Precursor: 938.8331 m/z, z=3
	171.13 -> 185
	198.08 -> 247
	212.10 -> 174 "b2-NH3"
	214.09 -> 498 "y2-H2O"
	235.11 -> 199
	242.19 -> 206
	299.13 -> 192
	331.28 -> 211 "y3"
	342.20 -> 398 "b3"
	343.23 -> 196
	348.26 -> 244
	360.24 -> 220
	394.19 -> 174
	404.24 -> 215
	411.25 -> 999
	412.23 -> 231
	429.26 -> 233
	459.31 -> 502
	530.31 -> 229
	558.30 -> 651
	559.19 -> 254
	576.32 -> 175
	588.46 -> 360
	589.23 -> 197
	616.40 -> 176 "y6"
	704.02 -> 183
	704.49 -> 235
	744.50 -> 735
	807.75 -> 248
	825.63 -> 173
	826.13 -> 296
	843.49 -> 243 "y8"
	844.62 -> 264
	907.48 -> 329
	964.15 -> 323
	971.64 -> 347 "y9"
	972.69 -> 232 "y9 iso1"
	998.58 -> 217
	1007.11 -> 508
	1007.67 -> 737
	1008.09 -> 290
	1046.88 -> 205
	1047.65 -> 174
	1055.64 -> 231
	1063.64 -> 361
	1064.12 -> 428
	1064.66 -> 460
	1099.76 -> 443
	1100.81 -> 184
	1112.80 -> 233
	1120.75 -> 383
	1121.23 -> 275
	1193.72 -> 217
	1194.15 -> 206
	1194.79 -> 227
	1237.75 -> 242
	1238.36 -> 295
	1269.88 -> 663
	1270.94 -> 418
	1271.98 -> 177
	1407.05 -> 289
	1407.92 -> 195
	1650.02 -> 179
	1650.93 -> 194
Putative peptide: [+43.0058]-KGIQSFLLSIYNEHGIQQVGVEVGR
Reliability: very low
Precursor neutral mass: 2813.477 Da

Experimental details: enzyme=trypsin. MS/MS fragmentation: HCD. MS2 resolution: low (0.5 m/z tolerance).